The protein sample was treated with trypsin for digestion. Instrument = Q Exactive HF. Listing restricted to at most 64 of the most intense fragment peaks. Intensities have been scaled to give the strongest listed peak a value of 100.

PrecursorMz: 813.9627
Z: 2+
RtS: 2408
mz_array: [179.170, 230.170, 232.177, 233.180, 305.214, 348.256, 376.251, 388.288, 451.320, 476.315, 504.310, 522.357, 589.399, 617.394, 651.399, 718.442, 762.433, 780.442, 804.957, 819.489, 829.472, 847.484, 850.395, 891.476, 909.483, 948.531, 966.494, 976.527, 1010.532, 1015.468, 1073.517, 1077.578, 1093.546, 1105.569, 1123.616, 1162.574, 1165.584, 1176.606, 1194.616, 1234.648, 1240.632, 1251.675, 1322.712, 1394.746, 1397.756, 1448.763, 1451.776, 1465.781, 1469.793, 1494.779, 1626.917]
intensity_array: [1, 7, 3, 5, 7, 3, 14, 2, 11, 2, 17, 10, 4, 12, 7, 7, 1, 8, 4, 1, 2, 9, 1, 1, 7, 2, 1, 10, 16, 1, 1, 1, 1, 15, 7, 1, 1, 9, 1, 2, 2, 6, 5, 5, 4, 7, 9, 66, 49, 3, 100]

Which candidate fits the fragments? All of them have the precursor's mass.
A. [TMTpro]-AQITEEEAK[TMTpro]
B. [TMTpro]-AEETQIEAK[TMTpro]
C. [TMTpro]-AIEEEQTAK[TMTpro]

[TMTpro]-AQITEEEAK[TMTpro], option A. How many b and y ions does each candidate match? 16 for A, 8 for B and 6 for C.

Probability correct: 99%
Peak identities: 1626.917 -> precursor, 504.310 -> b2, 1010.532 -> y6, 1105.569 -> b7, 376.251 -> b1, 617.394 -> b3, 451.320 -> y1, 976.527 -> b6, 522.357 -> y2, 847.484 -> b5, 1176.606 -> b8, 780.442 -> y4, 651.399 -> y3, 909.483 -> y5, 305.214 -> tag ion, 718.442 -> b4, 1123.616 -> y7, 1251.675 -> y8, 804.957 -> precursor-H2O++, 589.399 -> a3, 348.256 -> a1, 476.315 -> a2, 1234.648 -> y8-NH3, 829.472 -> b5-H2O, 948.531 -> a6, 891.476 -> y5-H2O, 819.489 -> a5, 1077.578 -> a7, 762.433 -> y4-H2O